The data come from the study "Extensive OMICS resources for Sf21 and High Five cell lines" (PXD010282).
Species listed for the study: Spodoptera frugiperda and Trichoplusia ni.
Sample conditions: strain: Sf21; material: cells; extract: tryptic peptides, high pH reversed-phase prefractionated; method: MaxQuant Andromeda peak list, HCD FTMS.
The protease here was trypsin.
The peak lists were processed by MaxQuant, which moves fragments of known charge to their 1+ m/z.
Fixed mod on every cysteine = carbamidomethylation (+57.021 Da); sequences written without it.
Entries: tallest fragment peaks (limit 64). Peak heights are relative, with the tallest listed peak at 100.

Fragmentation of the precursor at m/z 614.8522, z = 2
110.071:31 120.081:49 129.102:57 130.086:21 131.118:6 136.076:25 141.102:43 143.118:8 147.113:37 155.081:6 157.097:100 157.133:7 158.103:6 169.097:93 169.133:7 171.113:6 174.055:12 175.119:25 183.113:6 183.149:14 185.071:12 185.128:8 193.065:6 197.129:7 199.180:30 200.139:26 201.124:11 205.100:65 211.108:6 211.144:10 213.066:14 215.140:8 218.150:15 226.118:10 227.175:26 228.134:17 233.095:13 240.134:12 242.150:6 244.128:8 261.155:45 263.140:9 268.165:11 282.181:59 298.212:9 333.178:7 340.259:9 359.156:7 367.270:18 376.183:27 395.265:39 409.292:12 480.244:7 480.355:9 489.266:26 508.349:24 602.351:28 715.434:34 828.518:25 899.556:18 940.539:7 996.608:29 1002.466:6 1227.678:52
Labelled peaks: 147.113 = y(1) +K | 261.155 = y(2) +N | 376.183 = y(3) +D | 489.266 = y(4) +I | 602.351 = y(5) +L | 715.434 = y(6) +L | 828.518 = y(7) +I | 899.556 = y(8) +A | 996.608 = y(9) +P | 233.095 = b(2) +TM | 129.102 = y(1)-H2O | 130.086 = y(1)-NH3 | 244.128 = y(2)-NH3 | 359.156 = y(3)-NH3 | 205.100 = a(2) | 282.181 = internal PAI | 298.212 = internal AIL | 340.259 = internal ILL | 395.265 = internal PAIL | 508.349 = internal PAILL
What it could be: {"TMPAILLIDNK": "99%"}
Modifications: none | Molecular formula: C55H97N13O16S | Bonds covered: 9 of 10 | Order not fixed by the main ion series: T1-M2